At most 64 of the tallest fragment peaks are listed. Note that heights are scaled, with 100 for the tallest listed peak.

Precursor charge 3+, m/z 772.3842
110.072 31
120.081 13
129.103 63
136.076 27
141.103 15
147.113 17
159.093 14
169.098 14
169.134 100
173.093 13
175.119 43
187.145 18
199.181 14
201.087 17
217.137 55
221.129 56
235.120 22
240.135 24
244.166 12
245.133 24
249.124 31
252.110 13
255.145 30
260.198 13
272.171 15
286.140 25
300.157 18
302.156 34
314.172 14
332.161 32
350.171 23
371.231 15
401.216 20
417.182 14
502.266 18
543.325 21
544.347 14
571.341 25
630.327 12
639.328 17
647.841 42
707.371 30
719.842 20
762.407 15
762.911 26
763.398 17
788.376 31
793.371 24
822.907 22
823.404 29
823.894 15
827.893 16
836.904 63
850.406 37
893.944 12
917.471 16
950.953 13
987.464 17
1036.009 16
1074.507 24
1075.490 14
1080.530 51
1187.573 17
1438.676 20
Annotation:
| m/z | ion |
|---|---|
| 175.119 | y_1+ +R |
| 401.216 | y_3+ +PQ(+0.98) |
| 502.266 | y_4+ +T |
| 630.327 | y_5+ +Q |
| 793.371 | y_6+ +Y |
| 850.406 | y_7+ +G |
| 987.464 | y_8+ +H |
| 1074.507 | y_9+ +S |
| 1187.573 | y_10+ +L |
| 1438.676 | y_13+ +GGH |
| 719.842 | y_13++ |
| 788.376 | y_14++ +H |
| 836.904 | y_15++ +P |
| 950.953 | y_17++ +DL |
| 1036.009 | y_19++ +GL |
| 245.133 | b_2+ +LM |
| 302.156 | b_3+ +G |
| 827.893 | y_15-H2O++ |
| 217.137 | a_2+ |
| 252.110 | int. HGG |
| 286.140 | int. GLD |
| 417.182 | int. MGLD |
| 110.072 | immonium H |
| 136.076 | immonium Y |
Top candidate: LMGLDLPHGGHLSHGYQTPQ(+0.98)R (near certain)
Modified residues: deamidation on Q20
Elemental formula: C101H155N31O30S
Explained intensity: 39%
Bond coverage: 15 of 20
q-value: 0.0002
From protein: Serine hydroxymethyltransferase, cytosolic (for, P34898)
Location: 130-150
Taxon: Neurospora crassa

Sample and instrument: This one is from Neurospora crassa. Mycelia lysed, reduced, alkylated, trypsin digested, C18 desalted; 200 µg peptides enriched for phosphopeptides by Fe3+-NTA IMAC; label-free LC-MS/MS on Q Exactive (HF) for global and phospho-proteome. Sample conditions: strain: FGSC 2489; genotype: wild type; medium: Vogel's salts, pre-grown on 2% sucrose; treatment: D-galacturonic acid + L-rhamnose; dose: 1 mM each; time: 2 minute. The protease used was trypsin.